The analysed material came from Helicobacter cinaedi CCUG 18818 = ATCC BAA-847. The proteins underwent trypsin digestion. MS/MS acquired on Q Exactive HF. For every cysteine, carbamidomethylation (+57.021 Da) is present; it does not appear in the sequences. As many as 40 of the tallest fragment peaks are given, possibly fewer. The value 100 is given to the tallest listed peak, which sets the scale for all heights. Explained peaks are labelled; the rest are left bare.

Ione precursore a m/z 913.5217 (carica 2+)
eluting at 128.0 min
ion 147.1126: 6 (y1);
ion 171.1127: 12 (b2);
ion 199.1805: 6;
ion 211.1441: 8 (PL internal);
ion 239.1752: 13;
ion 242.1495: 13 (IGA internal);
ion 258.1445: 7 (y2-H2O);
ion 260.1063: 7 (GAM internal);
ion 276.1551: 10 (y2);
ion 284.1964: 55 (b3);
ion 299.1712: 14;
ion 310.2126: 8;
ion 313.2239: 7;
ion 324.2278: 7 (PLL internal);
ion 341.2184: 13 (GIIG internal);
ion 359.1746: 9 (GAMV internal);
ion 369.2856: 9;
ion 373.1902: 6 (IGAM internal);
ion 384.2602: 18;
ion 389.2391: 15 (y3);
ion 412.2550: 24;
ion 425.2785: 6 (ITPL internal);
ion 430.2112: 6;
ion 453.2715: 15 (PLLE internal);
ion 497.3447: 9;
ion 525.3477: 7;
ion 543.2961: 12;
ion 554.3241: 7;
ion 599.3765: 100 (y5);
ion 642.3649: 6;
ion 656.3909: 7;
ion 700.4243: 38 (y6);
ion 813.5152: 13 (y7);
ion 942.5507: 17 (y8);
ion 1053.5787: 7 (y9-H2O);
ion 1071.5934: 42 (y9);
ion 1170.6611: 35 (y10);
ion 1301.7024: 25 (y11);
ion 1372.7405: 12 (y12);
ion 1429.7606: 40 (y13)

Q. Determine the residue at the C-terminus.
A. Lysine, symbol K.

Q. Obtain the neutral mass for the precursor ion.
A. Using (m/z − 1.00728) × 2, the mass is 1825.029 Da.

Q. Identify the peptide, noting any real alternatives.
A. LGIIGAMVEEITPLLEK
Match confidence: 0.99